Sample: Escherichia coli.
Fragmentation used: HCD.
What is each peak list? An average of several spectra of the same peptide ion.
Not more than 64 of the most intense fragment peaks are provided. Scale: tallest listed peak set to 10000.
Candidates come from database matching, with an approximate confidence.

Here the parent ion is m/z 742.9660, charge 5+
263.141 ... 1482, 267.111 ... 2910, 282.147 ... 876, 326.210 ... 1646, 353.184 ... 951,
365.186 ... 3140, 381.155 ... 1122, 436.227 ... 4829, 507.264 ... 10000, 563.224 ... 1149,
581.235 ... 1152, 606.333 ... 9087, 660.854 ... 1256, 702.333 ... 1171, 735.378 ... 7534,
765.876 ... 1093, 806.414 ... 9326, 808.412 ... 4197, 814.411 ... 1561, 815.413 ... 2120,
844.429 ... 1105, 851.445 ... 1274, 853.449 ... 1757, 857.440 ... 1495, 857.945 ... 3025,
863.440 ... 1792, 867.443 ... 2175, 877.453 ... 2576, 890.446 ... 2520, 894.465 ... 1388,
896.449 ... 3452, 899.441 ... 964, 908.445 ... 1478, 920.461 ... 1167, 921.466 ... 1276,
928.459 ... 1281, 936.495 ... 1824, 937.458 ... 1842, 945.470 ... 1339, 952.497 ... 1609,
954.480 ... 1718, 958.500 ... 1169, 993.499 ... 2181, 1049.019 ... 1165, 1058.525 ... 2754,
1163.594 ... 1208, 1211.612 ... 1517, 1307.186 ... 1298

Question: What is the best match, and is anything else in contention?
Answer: EHNAEVTGFIRFEVGEGIEKVETDFAAEVAAMSK (firm)

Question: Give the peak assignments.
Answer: b2 (267.111), y3 (365.186), b3 (381.155), y4 (436.227), y5 (507.264), b5-H2O (563.224), b5 (581.235), y6 (606.333), y7 (735.378), b13 2+ (765.876), y8 (806.414), b14 2+ (815.413), y16 2+ (863.440), y9 (877.453), b24 3+ (896.449), b16-H2O 2+ (899.441), b16 2+ (908.445), precursor 4+ (928.459), b25 3+ (945.470), y26 3+ (958.500), b18 2+ (993.499), b19-H2O 2+ (1049.019)

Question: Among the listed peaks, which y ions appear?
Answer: y3, y4, y5, y6, y7, y8, y9, y16 and y26.

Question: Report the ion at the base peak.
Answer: mz=507.264; ion=y5; description=the last 5 residues (AAMSK), charge 1+

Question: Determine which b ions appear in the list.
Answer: b2, b3, b5, b13, b14, b16, b18, b24 and b25.

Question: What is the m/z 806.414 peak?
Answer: The ion at m/z 806.414 is y8, corresponding to the last 8 residues (AEVAAMSK), charge 1+.